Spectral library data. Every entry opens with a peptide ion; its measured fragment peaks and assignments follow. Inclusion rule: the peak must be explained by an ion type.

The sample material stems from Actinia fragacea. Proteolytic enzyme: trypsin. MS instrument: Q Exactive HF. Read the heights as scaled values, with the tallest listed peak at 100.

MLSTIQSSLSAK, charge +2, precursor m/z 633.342
[104.053,24.9] <imm. M>
[129.102,23.2] <y(1)-H2O>
[130.086,6.3] <y(1)-NH3>
[147.112,15.8] <y(1)>
[200.138,7.2] <y(2)-H2O>
[215.138,5.8] <internal TI>
[217.136,100.0] <a(2)>
[245.131,26.7] <b(2)>
[305.181,11.9] <y(3)>
[332.161,10.9] <b(3)>
[415.200,7.7] <b(4)-H2O>
[418.265,5.8] <y(4)>
[505.295,8.5] <y(5)>
[592.328,21.9] <y(6)>
[703.361,11.5] <y(7)-NH3>
[720.386,33.4] <y(7)>
[833.470,21.5] <y(8)>
[934.515,20.0] <y(9)>
[1003.536,5.5] <y(10)-H2O>
[1021.549,68.7] <y(10)>
[1134.631,6.9] <y(11)>
Certainty: 99%

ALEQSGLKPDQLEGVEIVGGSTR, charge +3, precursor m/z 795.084
[101.071,8.0] <imm. Q>
[102.055,9.9] <imm. E>
[129.102,42.9] <internal GV-CO>
[157.097,7.0] <internal GV>
[157.133,48.3] <a(2)>
[175.118,9.3] <y(1)>
[185.128,37.6] <b(2)>
[240.097,10.2] <internal EQ-H2O>
[243.133,12.5] <internal LE>
[258.108,7.6] <internal EQ>
[286.139,9.0] <internal EGV>
[314.169,12.8] <b(3)>
[341.143,11.5] <internal PDQ>
[363.197,5.9] <y(3)>
[371.190,6.8] <internal LEQ>
[420.219,19.6] <y(4)>
[454.229,7.0] <internal PDQL>
[469.239,7.2] <internal KPDQ>
[477.240,100.0] <y(5)>
[529.259,8.4] <b(5)>
[576.308,87.1] <y(6)>
[583.269,8.3] <internal PDQLE>
[640.288,5.3] <internal PDQLEG>
[671.378,9.6] <y(7)-H2O>
[689.391,56.7] <y(7)>
[699.364,10.4] <b(7)>
[733.872,12.4] <b(14)^2>
[818.434,93.3] <y(8)>
[842.942,9.3] <y(16)^2>
[917.501,13.1] <y(9)>
[927.996,6.1] <y(18)^2>
[971.513,13.7] <y(19)^2>
[972.012,19.0] <y(19)^2 M+1>
[974.523,65.5] <y(10)>
[1026.534,6.3] <y(20)-H2O^2>
[1027.031,9.7] <y(20)-NH3^2>
[1035.534,6.0] <y(20)^2>
[1100.054,6.3] <y(21)^2>
[1100.557,9.8] <y(21)^2 M+1>
[1103.566,32.5] <y(11)>
[1167.596,13.3] <b(11)>
[1216.643,8.2] <y(12)>
[1280.671,7.5] <b(12)>
[1344.708,6.9] <y(13)>
[1409.715,7.3] <b(13)>
[1466.731,8.2] <b(14)>
[1556.785,22.4] <y(15)>
Certainty: 99%

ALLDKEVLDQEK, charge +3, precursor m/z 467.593
[101.071,9.1] <imm. Q>
[102.055,15.4] <imm. E>
[129.102,77.1] <y(1)-H2O>
[130.086,14.1] <y(1)-NH3>
[147.112,23.3] <y(1)>
[157.133,100.0] <a(2)>
[185.128,26.3] <b(2)>
[258.143,7.2] <y(2)-H2O>
[373.170,6.7] <internal DKE>
[386.201,6.5] <y(3)-H2O>
[387.185,13.4] <y(3)-NH3>
[404.213,10.4] <y(3)>
[486.254,20.8] <y(8)-NH3^2>
[494.767,26.0] <y(8)^2>
[519.237,29.3] <y(4)>
[552.280,25.3] <y(9)^2>
[608.822,27.1] <y(10)^2>
[632.322,34.4] <y(5)>
[670.370,10.1] <b(6)>
[731.390,26.5] <y(6)>
[769.439,7.0] <b(7)>
[842.422,9.7] <y(7)-H2O>
[860.430,32.4] <y(7)>
[988.526,7.9] <y(8)>
[1103.549,7.5] <y(9)>
Certainty: 99%

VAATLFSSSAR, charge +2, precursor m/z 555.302
[120.081,99.2] <imm. F>
[143.118,36.9] <a(2)>
[159.076,13.6] <internal SA>
[171.112,74.5] <b(2)>
[173.092,8.0] <internal AT>
[175.119,28.5] <y(1)>
[187.143,8.8] <internal TL-CO>
[197.128,9.8] <internal TL-H2O>
[215.138,10.8] <internal TL>
[226.118,11.9] <internal AAT-H2O>
[242.150,18.1] <b(3)>
[244.128,8.0] <internal AAT>
[325.186,13.1] <b(4)-H2O>
[343.197,9.2] <b(4)>
[420.219,13.0] <y(4)>
[461.242,6.4] <y(9)-H2O^2>
[507.251,52.3] <y(5)>
[654.319,100.0] <y(6)>
[767.402,52.0] <y(7)>
[868.450,43.6] <y(8)>
[921.474,11.3] <y(9)-H2O>
[939.487,59.5] <y(9)>
[1010.525,22.3] <y(10)>
Certainty: 99%

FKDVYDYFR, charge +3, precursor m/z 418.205
[120.081,81.5] <imm. F>
[136.075,100.0] <imm. Y>
[158.092,8.8] <y(1)-NH3>
[175.119,34.8] <y(1)>
[187.107,32.9] <internal DV-CO>
[215.102,4.6] <internal DV>
[251.102,9.9] <internal YD-CO>
[279.097,8.8] <internal YD>
[305.159,8.7] <y(2)-NH3>
[322.187,29.3] <y(2)>
[391.195,8.5] <b(3)>
[462.268,5.6] <a(4)>
[485.249,46.2] <y(3)>
[490.264,11.5] <b(4)>
[582.267,4.2] <y(4)-H2O>
[600.276,52.8] <y(4)>
[768.353,4.0] <b(6)>
Certainty: 99%

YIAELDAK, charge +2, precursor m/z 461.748
[129.102,24.2] <y(1)-H2O>
[130.086,7.4] <y(1)-NH3>
[136.075,100.0] <imm. Y>
[147.112,16.0] <y(1)>
[157.133,4.2] <internal IA-CO>
[173.092,3.9] <internal AE-CO>
[185.128,4.0] <internal IA>
[200.139,8.9] <y(2)-H2O>
[201.086,10.8] <internal AE>
[201.123,5.1] <y(2)-NH3>
[218.149,23.1] <y(2)>
[249.159,65.3] <a(2)>
[277.154,10.6] <b(2)>
[314.170,3.8] <internal IAE>
[333.176,12.6] <y(3)>
[429.196,6.9] <internal AELD>
[446.260,13.4] <y(4)>
[575.301,6.3] <y(5)>
[646.338,58.6] <y(6)>
[759.424,9.1] <y(7)>
Certainty: 99%